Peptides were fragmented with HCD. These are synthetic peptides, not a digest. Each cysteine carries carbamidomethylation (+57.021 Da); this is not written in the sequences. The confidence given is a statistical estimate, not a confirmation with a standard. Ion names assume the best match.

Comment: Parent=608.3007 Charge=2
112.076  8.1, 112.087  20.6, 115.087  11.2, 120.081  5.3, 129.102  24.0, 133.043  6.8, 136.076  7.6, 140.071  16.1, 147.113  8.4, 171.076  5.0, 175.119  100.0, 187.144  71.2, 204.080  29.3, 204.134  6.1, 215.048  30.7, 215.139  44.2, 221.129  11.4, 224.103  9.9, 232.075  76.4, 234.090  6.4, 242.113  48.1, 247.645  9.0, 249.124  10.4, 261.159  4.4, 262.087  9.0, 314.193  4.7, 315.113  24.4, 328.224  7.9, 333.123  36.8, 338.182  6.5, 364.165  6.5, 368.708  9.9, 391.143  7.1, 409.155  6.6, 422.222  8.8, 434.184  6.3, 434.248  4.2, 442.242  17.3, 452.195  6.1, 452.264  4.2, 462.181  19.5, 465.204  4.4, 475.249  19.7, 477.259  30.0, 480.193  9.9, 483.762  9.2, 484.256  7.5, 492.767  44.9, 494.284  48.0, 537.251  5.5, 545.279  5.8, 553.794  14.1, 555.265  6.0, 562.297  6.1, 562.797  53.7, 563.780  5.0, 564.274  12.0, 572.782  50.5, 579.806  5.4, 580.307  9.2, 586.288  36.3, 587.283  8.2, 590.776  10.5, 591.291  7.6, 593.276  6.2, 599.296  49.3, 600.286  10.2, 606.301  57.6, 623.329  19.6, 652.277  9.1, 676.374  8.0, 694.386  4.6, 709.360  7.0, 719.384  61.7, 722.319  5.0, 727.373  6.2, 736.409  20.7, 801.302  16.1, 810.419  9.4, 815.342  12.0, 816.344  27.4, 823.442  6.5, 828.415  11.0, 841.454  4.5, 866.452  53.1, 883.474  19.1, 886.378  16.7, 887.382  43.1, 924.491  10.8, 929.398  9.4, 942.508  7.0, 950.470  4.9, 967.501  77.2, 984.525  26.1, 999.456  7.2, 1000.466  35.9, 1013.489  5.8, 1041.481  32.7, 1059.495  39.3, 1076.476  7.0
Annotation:
y1: 175.12
y3: 494.28
y4: 623.33
y5: 736.41
y5²⁺: 368.71
y6: 883.47
y6²⁺: 442.24
y7: 984.53
y7²⁺: 492.77
y8²⁺: 572.78
b2: 232.08
b3: 333.12
b4: 480.19
b5: 593.28
b6: 722.32
b8: 1041.48
y2-NH3: 314.19
y3-NH3: 477.26
y4-NH3: 606.30
y5-NH3: 719.38
y6-NH3: 866.45
y7-NH3: 967.50
y7-H2O²⁺: 483.76
y7-NH3²⁺: 484.26
y8-H2O²⁺: 563.78
y8-NH3²⁺: 564.27
b3-H2O: 315.11
b4-H2O: 462.18
a2: 204.08
a4: 452.20
a8: 1013.49
precursor-H2O²⁺: 599.30
internal-TF-CO: 221.13
internal-CT-CO: 234.09
internal-TF: 249.12
internal-FL: 261.16
internal-CT: 262.09
internal-CTF-H2O: 391.14
internal-CTF: 409.16
internal-LEYR: 562.30
immonium R-NH3: 112.09
immonium F: 120.08
immonium C(cam): 133.04
immonium Y: 136.08
Proposed peptide: ACTFLEYRR - near certain
Elemental formula: C53H82N16O15S; Theoretical neutral mass: 1214.5866 Da; Precursor error: +0.2 ppm; Explained intensity: 56%; Residues the ladder does not order: Y7-R8